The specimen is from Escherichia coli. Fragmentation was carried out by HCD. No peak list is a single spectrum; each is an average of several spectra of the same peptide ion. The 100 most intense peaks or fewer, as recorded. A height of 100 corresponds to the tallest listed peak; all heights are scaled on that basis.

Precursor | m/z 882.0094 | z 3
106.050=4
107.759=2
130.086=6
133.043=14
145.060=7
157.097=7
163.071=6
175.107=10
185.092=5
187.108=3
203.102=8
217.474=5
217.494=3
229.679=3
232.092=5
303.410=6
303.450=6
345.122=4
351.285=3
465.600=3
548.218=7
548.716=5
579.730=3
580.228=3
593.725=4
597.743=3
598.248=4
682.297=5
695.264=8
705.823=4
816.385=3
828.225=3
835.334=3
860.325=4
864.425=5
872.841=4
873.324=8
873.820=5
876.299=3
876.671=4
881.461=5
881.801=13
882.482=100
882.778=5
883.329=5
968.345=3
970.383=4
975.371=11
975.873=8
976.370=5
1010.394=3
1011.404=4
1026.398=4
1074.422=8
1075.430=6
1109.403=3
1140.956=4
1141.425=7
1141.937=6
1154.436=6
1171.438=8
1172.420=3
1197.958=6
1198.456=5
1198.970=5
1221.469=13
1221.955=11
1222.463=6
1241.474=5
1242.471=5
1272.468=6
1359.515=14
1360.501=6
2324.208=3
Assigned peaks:
y1+	106.050
y2+	163.071
y7+	695.264
y9+	1011.404
y10+	1171.438
y11+	1272.468
y12+	1359.515
y19++	1141.425
y20++	1221.469
b2+	203.102
b5+	682.297
b8+	1026.398
b9++	593.725
b15++	975.371
b17++	1074.422
b18++	1154.436
b19++	1197.958
b20++	1241.474
y2-H2O+	145.060
y3-H2O+	232.092
b2-H2O+	185.092
b3-H2O+	345.122
a2+	175.107
int. VS	187.108
imm C(cam)	133.043
b15++ M+1	975.873
b15++ M+2	976.370
y19++ M+1	1141.937
b19++ M+1	1198.456
b19++ M+2	1198.970
y20++ M+1	1221.955
y20++ M+2	1222.463
y12+ M+1	1360.501
Match: TTC(cam)YRPSC(cam)C(cam)VSTC(cam)C(cam)RPTC(cam)SSGS
Reliability: 0.99
Modifications: carbamidomethylation on C3, carbamidomethylation on C8, carbamidomethylation on C9, carbamidomethylation on C13, carbamidomethylation on C14 and carbamidomethylation on C18
Formula: C99H162N34O39S6
Residues whose order the peaks leave open: Y4-R5, P6-C8, C14-R15, P16-T17